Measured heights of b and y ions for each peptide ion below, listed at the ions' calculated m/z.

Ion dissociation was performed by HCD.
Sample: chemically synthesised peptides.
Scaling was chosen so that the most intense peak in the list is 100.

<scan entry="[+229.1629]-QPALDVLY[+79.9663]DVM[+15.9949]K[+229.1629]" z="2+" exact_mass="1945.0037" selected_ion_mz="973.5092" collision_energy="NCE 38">
<peak_mz>358.229 376.276 455.282 523.311 526.319 622.380 639.403 737.406 754.430 853.498 966.582 980.436 1093.520 1192.589 1209.612 1307.616 1324.639 1570.743 1588.790</peak_mz>
<intensity>100 31 5 6 14 11 12 4 33 11 6 3 3 2 2 2 9 2 4</intensity>
<annotation>"b1" "y1" "b2" "y2" "b3" "y3" "b4" "y4" "b5" "b6" "b7" "y5" "y6" "y7" "b8" "y8" "b9" "b11" "y11"</annotation>
</scan>

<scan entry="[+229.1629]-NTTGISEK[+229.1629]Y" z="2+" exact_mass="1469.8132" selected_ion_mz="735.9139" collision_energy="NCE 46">
<peak_mz>344.213 445.261 539.339 546.308 603.330 645.377 668.382 716.414 755.414 803.446 868.498 925.519 932.489 1026.567 1127.615</peak_mz>
<intensity>100 50 39 43 92 1 14 29 27 15 5 10 8 4 2</intensity>
<annotation>"b1" "b2" "y2" "b3" "b4" "b8++" "y3" "b5" "y4" "b6" "y5" "y6" "b7" "y7" "y8"</annotation>
</scan>

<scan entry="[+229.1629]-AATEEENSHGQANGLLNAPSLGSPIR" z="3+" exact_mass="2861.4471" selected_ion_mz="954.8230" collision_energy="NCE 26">
<peak_mz>692.321 727.839 826.478 869.913 926.455 1011.558 1018.995 1124.642</peak_mz>
<intensity>100 100 100 50 50 50 50 100</intensity>
<annotation>"b11++" "b12++" "y8" "b15++" "b16++" "y10" "b18++" "y11"</annotation>
</scan>

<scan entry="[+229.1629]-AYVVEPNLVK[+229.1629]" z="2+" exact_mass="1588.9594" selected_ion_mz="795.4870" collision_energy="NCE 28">
<peak_mz>301.207 376.276 400.266 464.271 475.344 563.339 588.428 662.407 702.471 791.450 799.524 888.503 928.567 1002.546 1027.635 1115.630 1126.703 1214.698 1289.767</peak_mz>
<intensity>69 100 4 65 28 88 10 59 4 89 100 1 24 4 27 8 13 11 9</intensity>
<annotation>"b1" "y1" "y5++" "b2" "y2" "b3" "y3" "b4" "y4" "b5" "y5" "b6" "y6" "b7" "y7" "b8" "y8" "b9" "y9"</annotation>
</scan>

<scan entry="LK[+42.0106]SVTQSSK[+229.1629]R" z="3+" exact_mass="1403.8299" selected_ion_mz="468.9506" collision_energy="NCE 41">
<peak_mz>175.119 284.197 353.724 371.229 417.753 468.277 517.811 561.327 646.380 706.441 834.500 935.547</peak_mz>
<intensity>23 7 3 3 3 31 15 100 29 3 2 6</intensity>
<annotation>"y1" "b2" "y4++" "b3" "y5++" "y6++" "y7++" "y8++" "y9++" "y4" "y5" "y6"</annotation>
</scan>

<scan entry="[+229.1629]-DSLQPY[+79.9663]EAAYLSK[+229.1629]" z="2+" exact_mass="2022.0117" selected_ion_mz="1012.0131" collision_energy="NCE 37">
<peak_mz>345.197 376.276 432.229 463.308 545.313 576.392 673.372 675.831 739.455 770.425 810.492 881.529 1010.572 1013.454 1142.497 1213.534 1284.571 1350.654 1447.634 1560.719 1678.829</peak_mz>
<intensity>44 33 50 48 61 29 100 2 23 2 15 12 6 3 4 3 3 22 2 1 1</intensity>
<annotation>"b1" "y1" "b2" "y2" "b3" "y3" "b4" "y9++" "y4" "b5" "y5" "y6" "y7" "b6" "b7" "b8" "b9" "y9" "b10" "b11" "y12"</annotation>
</scan>